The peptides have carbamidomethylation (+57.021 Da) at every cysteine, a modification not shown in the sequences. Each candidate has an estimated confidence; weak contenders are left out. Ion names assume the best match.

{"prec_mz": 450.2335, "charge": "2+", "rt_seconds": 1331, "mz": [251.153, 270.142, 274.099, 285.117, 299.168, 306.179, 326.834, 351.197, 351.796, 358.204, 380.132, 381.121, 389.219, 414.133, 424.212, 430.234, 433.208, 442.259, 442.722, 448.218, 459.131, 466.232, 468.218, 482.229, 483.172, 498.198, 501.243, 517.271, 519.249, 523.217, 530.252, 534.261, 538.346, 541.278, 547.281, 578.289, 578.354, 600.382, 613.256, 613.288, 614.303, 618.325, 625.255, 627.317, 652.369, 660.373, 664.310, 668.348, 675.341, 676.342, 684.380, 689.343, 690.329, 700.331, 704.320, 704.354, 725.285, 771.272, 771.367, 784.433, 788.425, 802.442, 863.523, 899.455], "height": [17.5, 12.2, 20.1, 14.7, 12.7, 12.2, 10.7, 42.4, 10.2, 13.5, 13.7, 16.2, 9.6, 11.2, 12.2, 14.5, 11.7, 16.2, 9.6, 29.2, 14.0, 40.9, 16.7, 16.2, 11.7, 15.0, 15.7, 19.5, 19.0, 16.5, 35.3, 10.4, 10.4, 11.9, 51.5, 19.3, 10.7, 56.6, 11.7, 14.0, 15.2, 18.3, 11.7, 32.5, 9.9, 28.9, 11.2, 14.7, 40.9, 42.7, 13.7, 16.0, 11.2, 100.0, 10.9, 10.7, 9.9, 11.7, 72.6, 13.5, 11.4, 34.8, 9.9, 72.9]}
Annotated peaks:
| m/z | ion |
|---|---|
| 351.197 | y3+ |
| 466.232 | y4+ |
| 613.288 | y5+ |
| 700.331 | y6+ |
| 771.367 | y7+ |
| 448.218 | y4-H2O+ |
| 270.142 | b3-NH3+ |
Putative peptide: KASFDFGK, probability 0.98
Calculated mass: 898.4549 Da | Mass error: -2.7 ppm | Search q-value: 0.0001 | Protein: Dihydrolipoyl dehydrogenase (CCNA_01805, A0A0H3C955) | Species: Caulobacter vibrioides | Termini: one end was not made by the enzyme | Order not fixed by the main ion series: F6-K8

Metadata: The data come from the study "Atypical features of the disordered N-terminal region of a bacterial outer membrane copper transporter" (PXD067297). The origin of the sample is Caulobacter vibrioides NA1000. Sample conditions: strain: NA1000; medium: PYE. Digested with trypsin. Instrument for these spectra: timsTOF Pro.